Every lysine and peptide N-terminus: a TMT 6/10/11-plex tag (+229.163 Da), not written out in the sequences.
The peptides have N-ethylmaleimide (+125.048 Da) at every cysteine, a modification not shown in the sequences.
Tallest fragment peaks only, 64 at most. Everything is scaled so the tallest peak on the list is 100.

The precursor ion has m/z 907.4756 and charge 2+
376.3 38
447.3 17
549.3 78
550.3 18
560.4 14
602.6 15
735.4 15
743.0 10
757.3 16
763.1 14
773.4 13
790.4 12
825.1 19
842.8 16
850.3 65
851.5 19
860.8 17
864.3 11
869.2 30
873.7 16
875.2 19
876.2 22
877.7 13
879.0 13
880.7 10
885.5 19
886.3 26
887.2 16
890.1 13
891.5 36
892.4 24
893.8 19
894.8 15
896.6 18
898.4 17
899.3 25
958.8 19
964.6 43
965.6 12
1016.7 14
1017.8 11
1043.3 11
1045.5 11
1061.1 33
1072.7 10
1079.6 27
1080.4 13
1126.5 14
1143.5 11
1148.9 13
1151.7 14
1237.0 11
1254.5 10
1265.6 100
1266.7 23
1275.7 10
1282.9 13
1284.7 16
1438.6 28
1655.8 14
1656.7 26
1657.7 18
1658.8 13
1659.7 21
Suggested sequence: GFN(deam)GEDFEQLAK
Assignment confidence: 98%
PTMs: deamidation on N3; Chemical formula: C76[13C]8H126N16[15N]2O26; Precursor error: +3.7 ppm; Intensity explained: 42%; Protein match: Consortin (Cnst, Q8CBC4); Protein positions: 247-258; Taxon: Mus musculus; Order not shown by the fragments: G1-N3, G4-E5, F7-E8
Labelled peaks:
- y1+, 376.3
- y2+, 447.3
- b3+, 549.3
- b3+ isotope, 550.3
- y3+, 560.4
- b5+, 735.4
- b6+, 850.3
- b6+ isotope, 851.5
- precursor-H2O++, 898.4
- y6+, 964.6
- y6+ isotope, 965.6
- y7+, 1079.6
- y7+ isotope, 1080.4
- b8+, 1126.5
- b9+, 1254.5
- y9+, 1265.6
- y9+ isotope, 1266.7
- b11+, 1438.6

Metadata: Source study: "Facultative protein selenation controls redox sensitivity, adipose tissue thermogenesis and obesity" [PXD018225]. The sample under study is from Mus musculus. The proteins had been digested by trypsin. Measured on LTQ Orbitrap Velos (CID). Expect fragment mass errors of up to 0.5 m/z.